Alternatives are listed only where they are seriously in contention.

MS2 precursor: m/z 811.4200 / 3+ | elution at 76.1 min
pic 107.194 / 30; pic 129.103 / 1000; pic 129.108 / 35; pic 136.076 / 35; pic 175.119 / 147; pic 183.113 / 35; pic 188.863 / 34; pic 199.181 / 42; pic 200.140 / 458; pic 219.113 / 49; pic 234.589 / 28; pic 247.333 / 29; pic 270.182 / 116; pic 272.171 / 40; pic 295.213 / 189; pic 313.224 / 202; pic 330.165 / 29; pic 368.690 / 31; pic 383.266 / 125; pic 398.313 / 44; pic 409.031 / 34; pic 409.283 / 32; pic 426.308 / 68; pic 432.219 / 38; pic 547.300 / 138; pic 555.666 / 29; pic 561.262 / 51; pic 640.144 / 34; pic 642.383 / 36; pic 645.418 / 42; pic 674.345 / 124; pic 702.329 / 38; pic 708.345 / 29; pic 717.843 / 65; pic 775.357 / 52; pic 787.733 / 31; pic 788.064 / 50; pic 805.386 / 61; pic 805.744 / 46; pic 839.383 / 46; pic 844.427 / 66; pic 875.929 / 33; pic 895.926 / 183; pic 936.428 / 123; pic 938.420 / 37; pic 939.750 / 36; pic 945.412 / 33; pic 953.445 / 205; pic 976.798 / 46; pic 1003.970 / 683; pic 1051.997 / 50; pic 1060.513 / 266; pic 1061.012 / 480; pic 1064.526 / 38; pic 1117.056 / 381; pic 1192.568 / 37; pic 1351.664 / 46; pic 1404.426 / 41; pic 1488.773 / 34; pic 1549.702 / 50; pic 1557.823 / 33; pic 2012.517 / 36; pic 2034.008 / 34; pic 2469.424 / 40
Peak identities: 175.119 y1; 183.113 b2-NH3; 200.140 b2; 295.213 b3-H2O; 313.224 b3; 330.165 internal ITD; 398.313 a4; 409.283 b4-NH3; 426.308 b4; 432.219 y3; 561.262 y4; 642.383 b6; 674.345 y5; 717.843 y11(2+); 775.357 y12(2+); 787.733 y19(3+); 788.064 y19(3+) isotope; 805.386 y6; 805.744 precursor-NH3(3+); 839.383 y13(2+); 895.926 y14(2+); 936.428 y7; 953.445 y15(2+); 1003.970 y16(2+); 1051.997 y17-NH3(2+); 1060.513 y17(2+); 1061.012 y17(2+) isotope; 1064.526 y8; 1117.056 y18(2+); 1192.568 y9; 1549.702 y12
Suggested sequence: AKLITDLQDQNQKMMLEQER
Conf.: highly likely
Other candidates: none in contention
PTMs: none
Bonds covered: 17 of 19
Organism: Homo sapiens
Order not fixed by the main ion series: Q10-N11, Q18-E19

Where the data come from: Derived from Homo sapiens. Sample conditions: strain: K562; material: cytoplasmic fraction; extract: total protein; method: nanoLC-MS/MS Q Exactive Plus, data-dependent. The protein sample was treated with trypsin for digestion. Spectra were acquired by HCD fragmentation.